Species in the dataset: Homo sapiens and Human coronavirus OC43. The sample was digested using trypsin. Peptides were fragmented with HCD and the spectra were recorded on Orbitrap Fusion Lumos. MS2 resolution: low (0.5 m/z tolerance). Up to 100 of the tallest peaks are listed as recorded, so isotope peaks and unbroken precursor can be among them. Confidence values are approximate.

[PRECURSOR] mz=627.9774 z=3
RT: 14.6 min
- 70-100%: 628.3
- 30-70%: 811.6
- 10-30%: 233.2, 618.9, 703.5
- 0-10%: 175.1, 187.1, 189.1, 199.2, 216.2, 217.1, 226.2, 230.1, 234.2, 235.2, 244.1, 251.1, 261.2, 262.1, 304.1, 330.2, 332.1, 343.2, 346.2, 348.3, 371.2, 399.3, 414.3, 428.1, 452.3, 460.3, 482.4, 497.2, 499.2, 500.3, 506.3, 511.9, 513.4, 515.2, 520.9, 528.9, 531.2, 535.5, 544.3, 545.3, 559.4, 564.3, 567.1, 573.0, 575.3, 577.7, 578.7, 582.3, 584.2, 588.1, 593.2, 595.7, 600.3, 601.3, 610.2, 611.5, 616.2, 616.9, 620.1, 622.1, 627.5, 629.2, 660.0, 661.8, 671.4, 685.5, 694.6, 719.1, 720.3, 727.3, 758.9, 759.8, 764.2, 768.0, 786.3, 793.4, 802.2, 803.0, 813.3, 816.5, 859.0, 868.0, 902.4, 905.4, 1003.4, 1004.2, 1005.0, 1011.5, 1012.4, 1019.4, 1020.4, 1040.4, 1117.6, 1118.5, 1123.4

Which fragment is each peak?
175.1 = y1 | 499.2 = y4 | 544.3 = y10^2+ | 573.0 = y11^2+ | 616.2 = y12^2+ | 660.0 = y13^2+ | 703.5 = y14^2+ | 768.0 = y15^2+ | 811.6 = y16^2+ | 868.0 = y17^2+ | 261.2 = b2 | 610.2 = y5-18 | 618.9 = b13-18^2+ | 233.2 = a2 | 500.3 = y4 iso1

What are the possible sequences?
FLSESSSGPAPHGEPARR (confident)

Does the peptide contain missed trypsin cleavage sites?
Missed sites: 1, after R17.

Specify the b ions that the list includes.
b2.

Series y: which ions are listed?
y1, y4, y10, y11, y12, y13, y14, y15, y16 and y17.